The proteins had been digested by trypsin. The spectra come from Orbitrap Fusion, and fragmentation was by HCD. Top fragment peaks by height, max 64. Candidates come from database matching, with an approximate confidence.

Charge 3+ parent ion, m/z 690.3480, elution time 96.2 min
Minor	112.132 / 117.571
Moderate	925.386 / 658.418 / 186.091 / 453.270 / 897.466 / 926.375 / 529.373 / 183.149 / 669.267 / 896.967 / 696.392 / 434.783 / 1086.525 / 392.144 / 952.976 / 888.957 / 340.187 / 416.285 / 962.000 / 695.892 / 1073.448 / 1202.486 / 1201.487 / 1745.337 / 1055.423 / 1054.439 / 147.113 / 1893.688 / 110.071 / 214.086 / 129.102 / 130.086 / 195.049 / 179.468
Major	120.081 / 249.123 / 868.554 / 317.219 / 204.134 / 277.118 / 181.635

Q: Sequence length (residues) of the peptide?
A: Number of residues: 17.

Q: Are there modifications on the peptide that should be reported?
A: No, there is none to report.

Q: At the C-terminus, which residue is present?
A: K = lysine.

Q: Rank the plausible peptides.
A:
1. FEDTWHEQQPIELVLGK (confidence 99%)

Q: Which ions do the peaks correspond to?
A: 147.113 (y1+ +K), 204.134 (y2+ +G), 317.219 (y3+ +L), 416.285 (y4+ +V), 529.373 (y5+ +L), 658.418 (y6+ +E), 868.554 (y8+ +PI), 434.783 (y8++), 695.892 (y12++), 896.967 (y15++ +DTW), 277.118 (b2+ +FE), 392.144 (b3+ +D), 1073.448 (b8+), 1201.487 (b9+ +Q), 129.102 (y1-H2O+), 130.086 (y1-NH3+), 1055.423 (b8-H2O+), 952.976 (b16-H2O++), 249.123 (a2+), 340.187 (PIE internal), 453.270 (PIEL internal), 110.071 (Imm-H), 120.081 (Imm-F), 696.392 (y12++ M+1), 897.466 (y15++ M+1), 1202.486 (b9+ M+1)

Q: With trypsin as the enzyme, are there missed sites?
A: No missed sites.

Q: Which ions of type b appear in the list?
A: b2, b3, b8 and b9.

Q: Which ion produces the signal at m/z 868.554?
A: Assignment for m/z 868.554: y8+, i.e. the last 8 residues (PIELVLGK), charge 1+.

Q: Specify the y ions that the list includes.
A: y1, y2, y3, y4, y5, y6, y8, y12 and y15.